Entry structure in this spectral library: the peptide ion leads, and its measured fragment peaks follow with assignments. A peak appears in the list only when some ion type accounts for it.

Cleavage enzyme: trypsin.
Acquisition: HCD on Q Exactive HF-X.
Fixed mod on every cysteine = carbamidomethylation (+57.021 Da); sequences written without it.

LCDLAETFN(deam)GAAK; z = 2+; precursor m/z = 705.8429
389.154 = 100.0% b3+
909.440 = 67.8% y9+
1137.559 = 55.6% y11+
838.404 = 53.8% y8+
274.125 = 46.8% b2+
276.068 = 39.7% internal CD
120.082 = 39.6% immonium F
461.244 = 36.3% y5+
346.214 = 31.4% y4+
709.358 = 31.1% y7+
1022.524 = 20.4% y10+
246.132 = 19.2% a2+
460.192 = 18.8% internal CDLA
474.245 = 18.8% a4+
608.315 = 17.4% y6+
129.104 = 16.7% y1-H2O+
218.152 = 15.1% y2+
201.127 = 11.8% y2-NH3+
147.115 = 10.3% y1+
229.121 = 10.1% internal DL
133.045 = 9.8% immonium C(cam)
130.088 = 7.2% y1-NH3+
502.241 = 7.1% b4+
How sure: firm

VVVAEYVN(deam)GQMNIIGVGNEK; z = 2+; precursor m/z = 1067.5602
603.318 = 100.0% y6+
1374.688 = 86.8% y13+
447.226 = 73.3% y4+
199.147 = 59.7% b2+
661.365 = 48.8% b6+
716.404 = 42.4% y7+
1473.752 = 41.3% y14+
298.216 = 34.8% b3+
498.298 = 32.3% b5+
399.229 = 31.6% internal VVAE
293.117 = 28.3% internal EY
300.160 = 27.5% internal VAE
171.151 = 25.0% a2+
463.224 = 24.8% internal VAEY
1259.658 = 20.5% y12+
364.154 = 19.3% internal AEY
1636.822 = 19.1% y15+
369.254 = 18.2% b4+
737.388 = 18.0% y14++
147.115 = 17.5% y1+
1074.575 = 16.1% y10+
943.533 = 14.6% y9+
136.077 = 14.0% immonium Y
171.115 = 13.5% internal VA
546.294 = 13.4% y5+
129.104 = 12.7% y1-H2O+
760.436 = 11.7% b7+
633.372 = 10.9% a6+
265.122 = 9.2% internal EY-CO
130.088 = 9.2% y1-NH3+
270.185 = 9.2% internal VVA
470.302 = 8.6% a5+
1202.631 = 8.6% y11+
1357.655 = 8.2% y13-NH3+
201.090 = 8.2% internal AE
390.204 = 7.1% y3+
1765.876 = 6.7% y16+
How sure: firm